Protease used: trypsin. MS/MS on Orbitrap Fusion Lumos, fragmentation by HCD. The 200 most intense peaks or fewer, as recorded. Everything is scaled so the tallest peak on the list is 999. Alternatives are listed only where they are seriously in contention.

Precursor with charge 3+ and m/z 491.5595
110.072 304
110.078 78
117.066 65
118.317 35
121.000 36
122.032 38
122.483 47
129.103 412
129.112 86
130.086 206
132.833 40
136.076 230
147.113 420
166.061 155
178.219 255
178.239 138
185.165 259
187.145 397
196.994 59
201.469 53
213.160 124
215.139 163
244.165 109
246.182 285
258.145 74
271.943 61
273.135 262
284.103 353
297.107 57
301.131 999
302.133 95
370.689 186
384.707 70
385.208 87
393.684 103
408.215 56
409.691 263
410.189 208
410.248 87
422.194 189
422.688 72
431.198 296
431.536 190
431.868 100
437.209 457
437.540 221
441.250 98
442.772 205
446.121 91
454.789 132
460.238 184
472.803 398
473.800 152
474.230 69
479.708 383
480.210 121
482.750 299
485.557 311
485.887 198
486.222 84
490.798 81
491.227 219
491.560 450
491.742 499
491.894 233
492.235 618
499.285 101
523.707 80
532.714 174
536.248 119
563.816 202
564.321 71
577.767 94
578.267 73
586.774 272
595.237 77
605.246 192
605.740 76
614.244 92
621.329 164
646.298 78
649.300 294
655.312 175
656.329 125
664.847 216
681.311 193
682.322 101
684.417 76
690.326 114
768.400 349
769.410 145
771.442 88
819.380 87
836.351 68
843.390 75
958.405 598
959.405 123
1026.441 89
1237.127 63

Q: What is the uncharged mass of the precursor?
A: 1471.657 Da, which is the difference m/z − 1.00728 multiplied by 3.

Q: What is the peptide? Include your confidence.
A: YHTIN[Deamidated]GHNC[Carbamidomethyl]EVK, 0.99

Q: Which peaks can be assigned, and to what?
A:
- 147.113: y(1)
- 246.182: y(2)
- 649.300: y(5)
- 393.684: y(6)^2+
- 422.194: y(7)^2+
- 958.405: y(8)
- 479.708: y(8)^2+
- 536.248: y(9)^2+
- 586.774: y(10)^2+
- 301.131: b(2)
- 614.244: b(10)^2+
- 129.103: y(1)-H2O
- 130.086: y(1)-NH3
- 577.767: y(10)-H2O^2+
- 646.298: y(11)-H2O^2+
- 605.246: b(10)-H2O^2+
- 605.740: b(10)-NH3^2+
- 273.135: a(2)
- 485.557: parent-H2O^3+
- 491.560: parent^3+
- 187.145: TI-CO internal
- 215.139: TI internal
- 110.072: immonium H
- 136.076: immonium Y
- 302.133: b(2) M+1
- 480.210: y(8)^2+ M+1
- 485.887: parent-H2O^3+ M+1
- 486.222: parent-H2O^3+ M+2
- 491.894: parent^3+ M+1
- 578.267: y(10)-H2O^2+ M+1
- 959.405: y(8) M+1

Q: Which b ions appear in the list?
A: b2 and b10.